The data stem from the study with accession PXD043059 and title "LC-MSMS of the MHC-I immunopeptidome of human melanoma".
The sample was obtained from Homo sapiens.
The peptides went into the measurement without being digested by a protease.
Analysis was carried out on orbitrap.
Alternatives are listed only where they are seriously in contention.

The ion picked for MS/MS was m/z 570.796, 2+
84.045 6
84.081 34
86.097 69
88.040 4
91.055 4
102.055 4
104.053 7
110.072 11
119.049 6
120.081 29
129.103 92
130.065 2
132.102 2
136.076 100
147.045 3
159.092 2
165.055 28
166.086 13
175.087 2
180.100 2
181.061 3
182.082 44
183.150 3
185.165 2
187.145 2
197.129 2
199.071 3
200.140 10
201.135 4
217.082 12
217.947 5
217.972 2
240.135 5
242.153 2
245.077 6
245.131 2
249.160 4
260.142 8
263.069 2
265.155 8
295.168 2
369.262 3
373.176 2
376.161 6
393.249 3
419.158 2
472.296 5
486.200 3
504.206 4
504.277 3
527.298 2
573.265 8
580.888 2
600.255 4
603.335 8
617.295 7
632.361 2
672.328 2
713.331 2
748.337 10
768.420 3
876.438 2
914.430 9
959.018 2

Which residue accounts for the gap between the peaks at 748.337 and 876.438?
Here the gap is 128.101, a match for lysine (K) with its residue mass of 128.095.

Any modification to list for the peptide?
Nope.

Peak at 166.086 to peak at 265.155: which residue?
Subtraction gives 99.069, which matches the residue mass of valine (V) (99.068).

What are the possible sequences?
DEKMLMKVF - 99%

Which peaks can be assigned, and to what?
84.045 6 Imm-E-18
84.081 34 Imm-K-17
86.097 69 Imm-L/I
88.040 4 a1
91.055 4 ?
102.055 4 Imm-E
104.053 7 Imm-M
110.072 11 ?
119.049 6 ?
120.081 29 Imm-F
129.103 92 ?
130.065 2 ?
132.102 2 ?
136.076 100 ?
147.045 3 ?
159.092 2 ?
165.055 28 ?
166.086 13 y1
175.087 2 ?
180.100 2 ?
181.061 3 ?
182.082 44 ?
183.150 3 ?
185.165 2 ?
187.145 2 ?
197.129 2 ?
199.071 3 ?
200.140 10 ?
201.135 4 ?
217.082 12 a2
217.947 5 ?
217.972 2 ?
240.135 5 ?
242.153 2 ?
245.077 6 b2
245.131 2 ?
249.160 4 ?
260.142 8 ?
263.069 2 ?
265.155 8 y2
295.168 2 ?
369.262 3 ?
373.176 2 b3
376.161 6 ?
393.249 3 y3
419.158 2 ?
472.296 5 int LMKV
486.200 3 b4-18
504.206 4 b4
504.277 3 y8-18^2
527.298 2 ?
573.265 8 ?
580.888 2 ?
600.255 4 ?
603.335 8 ?
617.295 7 b5
632.361 2 ?
672.328 2 ?
713.331 2 ?
748.337 10 b6
768.420 3 y6
876.438 2 b7
914.430 9 ?
959.018 2 ?

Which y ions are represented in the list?
y1, y2, y3 and y6.